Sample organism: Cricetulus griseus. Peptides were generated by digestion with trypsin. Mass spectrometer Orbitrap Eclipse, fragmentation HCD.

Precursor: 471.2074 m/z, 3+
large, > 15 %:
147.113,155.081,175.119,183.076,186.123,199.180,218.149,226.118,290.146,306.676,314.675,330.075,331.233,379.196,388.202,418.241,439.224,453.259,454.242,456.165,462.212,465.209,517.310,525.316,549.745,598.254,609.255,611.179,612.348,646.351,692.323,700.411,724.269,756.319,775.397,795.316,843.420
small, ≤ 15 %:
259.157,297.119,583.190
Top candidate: QANC(cam)YEEVKDR
Chance of being right: 90%
Theoretical neutral mass: 1410.6198 Da
Explained intensity: 35%
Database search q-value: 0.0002
Protein: Cofilin 1, non-muscle (Cfl1, A0A8C2MXJ7)
Residues: 137-147
Observed mass: 1410.600 Da
Peptide ends: one end was not made by the enzyme
Peak assignments:
y1: 175.119
b2-17: 183.076
y4^2+: 259.157
y2: 290.146
b3-17: 297.119
y5-18^2+: 314.675
y6-18^2+: 379.196
y6^2+: 388.202
y3: 418.241
b4-18: 456.165
parent-18^3+: 465.209
y4: 517.310
y8^2+: 549.745
y9-17^2+: 598.254
y5: 646.351
y6: 775.397